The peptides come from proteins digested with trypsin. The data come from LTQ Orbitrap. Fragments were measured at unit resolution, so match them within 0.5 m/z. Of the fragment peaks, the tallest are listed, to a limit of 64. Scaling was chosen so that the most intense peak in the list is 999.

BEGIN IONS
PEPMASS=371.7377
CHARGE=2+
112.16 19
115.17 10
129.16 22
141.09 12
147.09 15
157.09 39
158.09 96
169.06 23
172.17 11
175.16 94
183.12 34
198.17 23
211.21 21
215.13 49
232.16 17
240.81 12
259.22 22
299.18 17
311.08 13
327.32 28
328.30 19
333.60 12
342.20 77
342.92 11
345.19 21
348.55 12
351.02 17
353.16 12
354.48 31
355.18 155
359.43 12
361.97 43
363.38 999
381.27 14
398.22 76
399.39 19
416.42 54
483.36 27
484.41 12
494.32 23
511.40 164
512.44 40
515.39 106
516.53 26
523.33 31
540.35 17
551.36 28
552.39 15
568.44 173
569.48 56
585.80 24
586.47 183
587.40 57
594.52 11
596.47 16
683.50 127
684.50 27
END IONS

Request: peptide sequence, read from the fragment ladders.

The precursor is at m/z 371.7377, its charge is 2+, and its neutral mass is 741.461 Da.

Starting from water plus a proton (19.018), the y series reads from the C-terminus:
y1 175.16: +156.14 = R
y3 345.19: +170.03 = tentatively A + V, or G + L/I, order unknown
y4 416.42: +71.23 = A
y5 515.39: +98.97 = V
y6 586.47: +71.08 = A
Intact peptide (MH+) less the final y ion: 156.00 = R

b series, read from the N-terminus, beginning at a proton (1.007):
b 511.40: +510.39 = a stretch of undetermined residues
b 568.44: +57.04 = G
Last b ion to MH+ minus water: 156.02 = R

Between the cleavages of b 511.40 and y 345.19, by the precursor mass: 113.11 = L/I

The match is the peptide RAVALGR. Its calculated mass is 741.461 Da. The ladders do not distinguish L from I.

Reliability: confident
Peak assignments: 175.16 y1 | 345.19 y3 | 416.42 y4 | 515.39 y5 | 586.47 y6 | 511.40 b5 | 568.44 b6 | 157.09 y1-H2O | 158.09 y1-NH3 | 215.13 y2-NH3 | 211.21 b2-NH3 | 494.32 b5-NH3 | 551.36 b6-NH3 | 129.16 a1 | 483.36 a5 | 512.44 b5 iso1 | 516.53 y5 iso1 | 587.40 y6 iso1